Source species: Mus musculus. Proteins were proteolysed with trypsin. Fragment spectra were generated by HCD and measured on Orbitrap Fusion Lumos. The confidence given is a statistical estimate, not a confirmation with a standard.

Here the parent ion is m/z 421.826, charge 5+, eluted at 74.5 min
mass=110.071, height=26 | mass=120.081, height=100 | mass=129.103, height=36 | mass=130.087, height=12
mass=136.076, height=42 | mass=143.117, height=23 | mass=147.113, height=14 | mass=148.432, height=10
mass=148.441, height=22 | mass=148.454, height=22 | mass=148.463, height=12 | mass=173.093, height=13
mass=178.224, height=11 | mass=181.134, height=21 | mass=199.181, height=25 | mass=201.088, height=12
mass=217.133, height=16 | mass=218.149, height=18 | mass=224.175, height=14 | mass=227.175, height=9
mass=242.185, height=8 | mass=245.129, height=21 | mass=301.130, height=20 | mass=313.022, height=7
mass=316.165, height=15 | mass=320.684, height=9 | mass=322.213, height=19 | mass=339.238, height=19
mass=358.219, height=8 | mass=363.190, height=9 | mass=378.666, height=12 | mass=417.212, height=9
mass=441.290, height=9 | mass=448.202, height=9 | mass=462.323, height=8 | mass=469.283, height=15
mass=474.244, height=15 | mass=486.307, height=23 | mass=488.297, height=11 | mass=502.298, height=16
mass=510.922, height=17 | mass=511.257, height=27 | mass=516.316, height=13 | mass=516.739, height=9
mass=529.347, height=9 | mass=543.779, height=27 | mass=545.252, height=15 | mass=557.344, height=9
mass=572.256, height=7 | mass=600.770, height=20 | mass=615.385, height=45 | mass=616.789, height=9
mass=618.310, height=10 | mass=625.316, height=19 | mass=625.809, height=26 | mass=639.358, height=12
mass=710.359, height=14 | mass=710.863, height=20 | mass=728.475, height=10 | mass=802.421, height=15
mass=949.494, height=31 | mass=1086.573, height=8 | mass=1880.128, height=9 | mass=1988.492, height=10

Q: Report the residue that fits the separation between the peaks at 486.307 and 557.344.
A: Gap: 71.037 | Match: alanine (A) | Residue mass: 71.037

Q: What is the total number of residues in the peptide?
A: Its length is 18 residues.

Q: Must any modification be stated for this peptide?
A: Nope.

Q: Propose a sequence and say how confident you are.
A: KLPFAEGLYHFYHNGLAK
Posterior probability: 0.99

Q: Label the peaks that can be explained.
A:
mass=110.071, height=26 immonium H | mass=120.081, height=100 immonium F | mass=129.103, height=36 y1-H2O | mass=130.087, height=12 y1-NH3
mass=136.076, height=42 immonium Y | mass=143.117, height=23 none | mass=147.113, height=14 y1 | mass=148.432, height=10 none
mass=148.441, height=22 none | mass=148.454, height=22 none | mass=148.463, height=12 none | mass=173.093, height=13 internal AE-CO
mass=178.224, height=11 none | mass=181.134, height=21 none | mass=199.181, height=25 none | mass=201.088, height=12 internal AE
mass=217.133, height=16 internal PF-CO | mass=218.149, height=18 y2 | mass=224.175, height=14 b2-H2O | mass=227.175, height=9 none
mass=242.185, height=8 b2 | mass=245.129, height=21 internal PF | mass=301.130, height=20 internal YH | mass=313.022, height=7 none
mass=316.165, height=15 internal PFA | mass=320.684, height=9 none | mass=322.213, height=19 b3-NH3 | mass=339.238, height=19 b3
mass=358.219, height=8 none | mass=363.190, height=9 none | mass=378.666, height=12 none | mass=417.212, height=9 y10+++
mass=441.290, height=9 none | mass=448.202, height=9 internal YHF | mass=462.323, height=8 none | mass=469.283, height=15 b4-NH3
mass=474.244, height=15 none | mass=486.307, height=23 b4 | mass=488.297, height=11 none | mass=502.298, height=16 y5
mass=510.922, height=17 none | mass=511.257, height=27 none | mass=516.316, height=13 none | mass=516.739, height=9 none
mass=529.347, height=9 a5 | mass=543.779, height=27 y9++ | mass=545.252, height=15 none | mass=557.344, height=9 b5
mass=572.256, height=7 none | mass=600.770, height=20 none | mass=615.385, height=45 none | mass=616.789, height=9 y10-NH3++
mass=618.310, height=10 none | mass=625.316, height=19 y10++ | mass=625.809, height=26 none | mass=639.358, height=12 y6
mass=710.359, height=14 y12++ | mass=710.863, height=20 y12++ isotope | mass=728.475, height=10 none | mass=802.421, height=15 y7
mass=949.494, height=31 y8 | mass=1086.573, height=8 none | mass=1880.128, height=9 none | mass=1988.492, height=10 none

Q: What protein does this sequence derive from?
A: Neuroendocrine convertase 2 (Pcsk2, P21661), residues 58 to 75.

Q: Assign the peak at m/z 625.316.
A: It is y10++ at m/z 625.316: the last 10 residues (YHFYHNGLAK), charge 2+.

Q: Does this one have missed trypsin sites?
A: Missed sites: 1, after K1.